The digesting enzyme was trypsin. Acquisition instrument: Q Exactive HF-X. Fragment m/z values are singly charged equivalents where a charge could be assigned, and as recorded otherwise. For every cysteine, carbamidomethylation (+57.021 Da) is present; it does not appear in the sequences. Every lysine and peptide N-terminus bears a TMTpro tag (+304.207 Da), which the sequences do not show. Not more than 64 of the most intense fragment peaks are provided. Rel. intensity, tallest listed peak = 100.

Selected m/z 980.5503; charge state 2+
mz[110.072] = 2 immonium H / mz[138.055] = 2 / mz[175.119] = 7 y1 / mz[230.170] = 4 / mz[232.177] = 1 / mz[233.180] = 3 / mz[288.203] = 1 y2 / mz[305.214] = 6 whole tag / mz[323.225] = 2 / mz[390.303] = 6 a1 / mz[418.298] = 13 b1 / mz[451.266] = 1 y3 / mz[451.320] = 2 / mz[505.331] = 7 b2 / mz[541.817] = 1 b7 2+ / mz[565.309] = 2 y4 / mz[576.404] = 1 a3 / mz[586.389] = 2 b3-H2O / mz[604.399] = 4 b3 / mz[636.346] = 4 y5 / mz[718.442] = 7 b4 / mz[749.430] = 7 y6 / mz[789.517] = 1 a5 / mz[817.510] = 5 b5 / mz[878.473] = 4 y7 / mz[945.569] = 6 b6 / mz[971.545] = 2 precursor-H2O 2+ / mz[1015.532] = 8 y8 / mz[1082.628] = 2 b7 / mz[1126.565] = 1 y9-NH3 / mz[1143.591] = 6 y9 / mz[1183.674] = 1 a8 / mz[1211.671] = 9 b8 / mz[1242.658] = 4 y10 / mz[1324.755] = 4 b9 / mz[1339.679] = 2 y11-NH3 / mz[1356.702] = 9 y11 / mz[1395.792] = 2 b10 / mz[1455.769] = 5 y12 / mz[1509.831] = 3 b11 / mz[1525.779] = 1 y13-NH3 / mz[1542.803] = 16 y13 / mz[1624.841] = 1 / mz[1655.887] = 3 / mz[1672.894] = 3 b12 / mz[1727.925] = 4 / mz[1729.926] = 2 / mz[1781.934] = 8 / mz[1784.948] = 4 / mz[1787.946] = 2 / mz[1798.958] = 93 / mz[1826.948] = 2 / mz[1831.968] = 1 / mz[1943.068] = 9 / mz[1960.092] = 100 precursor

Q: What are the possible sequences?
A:
1. LSVNVQHEIANYLR [0.99]

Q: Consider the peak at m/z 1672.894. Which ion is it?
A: The signal at m/z 1672.894 corresponds to b12, namely the first 12 residues (LSVNVQHEIANY), charge 1+.

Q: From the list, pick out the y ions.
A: y1, y2, y3, y4, y5, y6, y7, y8, y9, y10, y11, y12 and y13.

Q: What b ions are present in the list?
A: b1, b2, b3, b4, b5, b6, b7, b8, b9, b10, b11 and b12.